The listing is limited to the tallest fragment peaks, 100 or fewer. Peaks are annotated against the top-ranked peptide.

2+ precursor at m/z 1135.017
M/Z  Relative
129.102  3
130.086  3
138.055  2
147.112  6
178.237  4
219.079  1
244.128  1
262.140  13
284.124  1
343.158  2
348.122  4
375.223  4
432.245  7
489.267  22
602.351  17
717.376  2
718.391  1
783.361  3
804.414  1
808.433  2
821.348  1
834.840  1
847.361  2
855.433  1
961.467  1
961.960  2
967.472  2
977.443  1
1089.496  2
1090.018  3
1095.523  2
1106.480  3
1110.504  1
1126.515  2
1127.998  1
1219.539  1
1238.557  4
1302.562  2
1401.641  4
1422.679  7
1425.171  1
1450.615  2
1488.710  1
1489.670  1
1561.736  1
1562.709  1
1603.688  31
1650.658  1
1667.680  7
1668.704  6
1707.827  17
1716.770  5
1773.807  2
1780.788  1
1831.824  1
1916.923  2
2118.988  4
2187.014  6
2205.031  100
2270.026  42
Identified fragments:
147.112 y1
262.140 y2
375.223 y3
432.245 y4
489.267 y5
602.351 y6
717.376 y7
804.414 y8
967.472 y9
1095.523 y10
1422.679 y13
1707.827 y15
961.467 y17 2+
219.079 b2
348.122 b3
847.361 b7
1302.562 b11
1667.680 b14
129.102 y1-H2O
130.086 y1-NH3
244.128 y2-H2O
1561.736 y14-NH3
284.124 b3-CH4SO
783.361 b7-CH4SO
1110.504 b10-CH4SO
1238.557 b11-CH4SO
1603.688 b14-CH4SO
1650.658 b14-NH3
1716.770 b15-CH4SO
1126.515 precursor-NH3 2+
343.158 internal DIGG
961.960 y17 2+ isotope
Best hit: AM(ox)EVDERPTEQYSDIGGLDK 99%
PTMs: oxidation on M2
Elemental formula: C94H149N25O38S
Calculated mass: 2268.0216 Da
Bond coverage: 14 of 19
Order not fixed by the main ion series: A1-M2, V4-D5, E6-R7, P8-E10

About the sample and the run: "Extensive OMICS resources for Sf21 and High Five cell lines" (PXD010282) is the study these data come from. The study's record names Spodoptera frugiperda and Trichoplusia ni. Experimental condition: strain: High Five; material: cells; extract: tryptic peptides, high pH reversed-phase prefractionated; method: MaxQuant Andromeda peak list, HCD FTMS. Proteins were proteolysed with trypsin. Fragments with a clear isotope pattern were recalculated as singly charged ions.